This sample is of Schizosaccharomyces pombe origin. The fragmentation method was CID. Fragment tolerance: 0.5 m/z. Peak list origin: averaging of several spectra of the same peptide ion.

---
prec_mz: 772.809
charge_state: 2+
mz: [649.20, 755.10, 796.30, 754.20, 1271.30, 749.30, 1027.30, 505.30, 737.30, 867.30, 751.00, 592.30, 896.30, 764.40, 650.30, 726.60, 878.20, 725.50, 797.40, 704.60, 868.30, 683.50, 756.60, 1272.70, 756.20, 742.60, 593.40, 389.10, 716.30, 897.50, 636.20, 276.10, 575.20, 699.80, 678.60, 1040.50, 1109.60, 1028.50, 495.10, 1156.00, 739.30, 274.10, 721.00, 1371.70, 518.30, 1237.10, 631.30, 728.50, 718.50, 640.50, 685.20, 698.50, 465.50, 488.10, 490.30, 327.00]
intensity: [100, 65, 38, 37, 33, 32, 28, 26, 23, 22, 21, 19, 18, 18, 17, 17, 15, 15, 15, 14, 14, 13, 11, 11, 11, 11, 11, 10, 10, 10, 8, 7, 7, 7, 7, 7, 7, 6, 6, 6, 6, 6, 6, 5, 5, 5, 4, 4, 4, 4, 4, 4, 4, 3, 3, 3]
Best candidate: IC[Carbamidomethyl]DEC[Carbamidomethyl]AFGSSQDR
Probability: 0.99
Modified residues: carbamidomethylation on C2 and carbamidomethylation on C5
Formula: C60H93N19O25S2
Order not shown by the fragments: S10-R13
Peak annotations: 274.10 -> b2, 389.10 -> b3, 488.10 -> y4-NH3, 490.30 -> a4, 505.30 -> y4, 518.30 -> b4, 575.20 -> y5-NH3, 592.30 -> y5, 631.30 -> y6-H2O, 636.20 -> y11 2+, 649.20 -> y6, 650.30 -> y6 M+1, 716.30 -> y12 2+, 749.30 -> b6, 796.30 -> y7, 797.40 -> y7 M+1, 867.30 -> y8, 868.30 -> y8 M+1, 878.20 -> b7-H2O, 896.30 -> b7, 1027.30 -> y9, 1028.50 -> y9 M+1, 1040.50 -> b9, 1271.30 -> y11